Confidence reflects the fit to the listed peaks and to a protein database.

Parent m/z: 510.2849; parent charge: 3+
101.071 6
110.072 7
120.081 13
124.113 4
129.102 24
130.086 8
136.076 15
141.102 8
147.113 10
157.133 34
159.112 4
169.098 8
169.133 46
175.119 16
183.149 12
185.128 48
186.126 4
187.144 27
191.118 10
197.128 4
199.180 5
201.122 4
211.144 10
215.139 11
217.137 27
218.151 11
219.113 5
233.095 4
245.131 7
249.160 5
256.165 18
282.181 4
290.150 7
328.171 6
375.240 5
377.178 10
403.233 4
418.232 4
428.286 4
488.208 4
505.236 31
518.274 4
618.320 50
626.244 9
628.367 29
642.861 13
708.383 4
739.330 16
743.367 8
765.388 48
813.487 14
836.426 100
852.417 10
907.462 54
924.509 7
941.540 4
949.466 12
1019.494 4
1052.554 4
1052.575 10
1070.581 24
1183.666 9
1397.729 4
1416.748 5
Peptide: LMTIEQGKPLAEAK
P(correct): 0.99
Formula: C67H117N17O21S | Calculated mass: 1527.8331 Da | Explained intensity: 24% | Backbone bonds with an ion: 10 of 13 | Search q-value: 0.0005 | Neutral mass: 1527.833 Da
Fragment matches:
Q immonium: 101.071
y1-H2O+: 129.102
y1-NH3+: 130.086
y1+: 147.113
y2-NH3+: 201.122
a2+: 217.137
y2+: 218.151
b2+: 245.131
PLA internal: 282.181
b3-H2O+: 328.171
y4+: 418.232
y6+: 628.367
y12++: 642.861
y13++: 708.383
y8+: 813.487
y9-NH3+: 924.509
y9+: 941.540
y10-H2O+: 1052.575
y10+: 1070.581
y11+: 1183.666
y13-H2O+: 1397.729

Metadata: Digestion enzyme: trypsin. Processing: isotope clusters collapsed and converted to charge 1; other peaks left as measured.